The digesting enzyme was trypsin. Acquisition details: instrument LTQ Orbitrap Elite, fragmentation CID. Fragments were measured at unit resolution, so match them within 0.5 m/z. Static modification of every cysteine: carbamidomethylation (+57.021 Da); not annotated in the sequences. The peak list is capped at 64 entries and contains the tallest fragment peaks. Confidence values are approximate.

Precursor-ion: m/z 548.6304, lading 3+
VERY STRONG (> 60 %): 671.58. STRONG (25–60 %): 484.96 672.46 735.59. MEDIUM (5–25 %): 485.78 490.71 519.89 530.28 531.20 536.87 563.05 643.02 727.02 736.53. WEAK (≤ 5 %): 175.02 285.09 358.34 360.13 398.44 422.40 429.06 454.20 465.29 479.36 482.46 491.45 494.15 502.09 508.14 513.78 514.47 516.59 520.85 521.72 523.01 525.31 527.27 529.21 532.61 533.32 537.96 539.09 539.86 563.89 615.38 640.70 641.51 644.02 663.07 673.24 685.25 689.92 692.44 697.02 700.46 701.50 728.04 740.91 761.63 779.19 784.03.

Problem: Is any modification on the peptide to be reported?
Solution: None.

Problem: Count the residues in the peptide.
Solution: A total of 14 residues.

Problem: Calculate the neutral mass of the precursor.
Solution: Using (m/z − 1.00728) × 3, the mass is 1642.869 Da.

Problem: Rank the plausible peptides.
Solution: SSQGCPIAKWVVRR
Probability: 99%

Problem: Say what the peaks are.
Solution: {"y8²⁺": 514.47, "y9²⁺": 563.05, "y10²⁺": 643.02, "y11²⁺": 671.58, "y13²⁺": 779.19, "b5-H2O": 502.09, "b13³⁺ or y12³⁺": 490.71, "y13³⁺ or b5": 519.89, "y12²⁺ or b13²⁺": 735.59}

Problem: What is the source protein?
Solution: Methylcytosine dioxygenase TET2 (TET2, Q6N021), residues 1189 to 1202.

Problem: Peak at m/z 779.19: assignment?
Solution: Peak m/z 779.19 -> y13²⁺: the last 13 residues (SQGCPIAKWVVRR), charge 2+.